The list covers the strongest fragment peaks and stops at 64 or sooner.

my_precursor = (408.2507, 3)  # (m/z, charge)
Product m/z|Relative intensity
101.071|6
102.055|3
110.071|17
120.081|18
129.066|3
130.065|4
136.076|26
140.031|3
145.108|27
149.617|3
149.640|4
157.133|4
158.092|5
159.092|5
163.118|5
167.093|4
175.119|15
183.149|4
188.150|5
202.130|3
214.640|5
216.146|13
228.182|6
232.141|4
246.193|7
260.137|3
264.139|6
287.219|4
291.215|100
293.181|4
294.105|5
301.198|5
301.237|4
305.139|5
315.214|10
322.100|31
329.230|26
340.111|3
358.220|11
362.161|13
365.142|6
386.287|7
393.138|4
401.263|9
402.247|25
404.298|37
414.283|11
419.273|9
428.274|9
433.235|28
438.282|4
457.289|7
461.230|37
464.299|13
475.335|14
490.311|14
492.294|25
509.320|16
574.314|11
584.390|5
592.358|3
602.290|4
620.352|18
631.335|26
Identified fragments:
291.215 y1
419.273 y2
490.311 y3
216.146 b1
329.230 b2
492.294 b3
620.352 b4
401.263 y2-H2O
188.150 a1
301.237 a2
464.299 a3
592.358 a4
402.247 precursor-H2O+++
101.071 imm(Q)
136.076 imm(Y)
145.108 intact tag
Peptide call: (+144.10)-ALYQLAQK(+144.10)
Posterior probability: 99%
Competing matches: none
Modifications: an iTRAQ 4-plex tag on the N-terminus and an iTRAQ 4-plex tag on K8
Theoretical neutral mass: 1221.7325 Da
Mass error: -1.8 ppm
Bond coverage: 7 of 7
Protein match: Phenylalanine--tRNA ligase alpha subunit (Farsa, Q8C0C7)
Residues: 335-342
Species: Mus musculus
Order taken from the database: none

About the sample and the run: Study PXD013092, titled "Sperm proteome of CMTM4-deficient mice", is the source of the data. The sample was sourced from Mus musculus. The sample: material: sperm; itraq mix: Cmtm4 knockout and wild type. The peptides come from proteins digested with trypsin. The data come from Q Exactive.